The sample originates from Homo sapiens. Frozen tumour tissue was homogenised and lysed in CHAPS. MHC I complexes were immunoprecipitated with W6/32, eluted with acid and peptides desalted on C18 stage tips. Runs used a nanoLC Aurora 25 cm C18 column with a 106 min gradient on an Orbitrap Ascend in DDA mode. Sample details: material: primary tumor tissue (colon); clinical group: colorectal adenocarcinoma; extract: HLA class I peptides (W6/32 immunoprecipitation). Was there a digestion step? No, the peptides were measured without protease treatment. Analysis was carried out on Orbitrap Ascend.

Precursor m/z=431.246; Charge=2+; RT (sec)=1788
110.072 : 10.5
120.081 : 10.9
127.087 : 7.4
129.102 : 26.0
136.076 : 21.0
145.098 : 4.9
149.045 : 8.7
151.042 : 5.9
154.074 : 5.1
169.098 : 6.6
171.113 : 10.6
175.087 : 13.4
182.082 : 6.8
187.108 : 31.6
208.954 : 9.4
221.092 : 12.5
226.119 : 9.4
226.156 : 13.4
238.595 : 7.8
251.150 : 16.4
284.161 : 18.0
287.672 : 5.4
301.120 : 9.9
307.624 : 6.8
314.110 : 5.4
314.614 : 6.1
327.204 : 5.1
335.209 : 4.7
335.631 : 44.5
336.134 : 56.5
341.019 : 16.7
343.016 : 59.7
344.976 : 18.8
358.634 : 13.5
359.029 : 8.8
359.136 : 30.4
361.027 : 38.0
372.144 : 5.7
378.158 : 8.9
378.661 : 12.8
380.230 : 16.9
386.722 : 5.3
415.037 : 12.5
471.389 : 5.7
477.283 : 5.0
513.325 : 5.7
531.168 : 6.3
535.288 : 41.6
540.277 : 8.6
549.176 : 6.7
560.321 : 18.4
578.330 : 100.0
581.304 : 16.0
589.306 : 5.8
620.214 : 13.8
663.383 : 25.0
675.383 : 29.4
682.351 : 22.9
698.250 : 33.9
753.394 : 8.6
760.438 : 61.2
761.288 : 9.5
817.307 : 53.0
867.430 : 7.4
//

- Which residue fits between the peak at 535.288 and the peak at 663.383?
  Between the peaks lies a gap of 128.095, matching lysine (K), for which the residue mass is 128.095.

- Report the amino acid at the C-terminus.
  Alanine, written A.

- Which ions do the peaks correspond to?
  187.108 [y2 +PA], 284.161 [y3 +P], 535.288 [y6 +PPG], 663.383 [y7 +K], 760.438 [y8 +P], 327.204 [b3 +TPK], 578.330 [b6 +PPG], 675.383 [b7 +P], 386.722 [b8^2+ +P], 169.098 [y2-H2O], 560.321 [b6-H2O], 171.113 [a2], 380.230 [int KPPG], 477.283 [int PKPPG]

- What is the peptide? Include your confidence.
  TPKPPGPPA
Assignment confidence: 0.99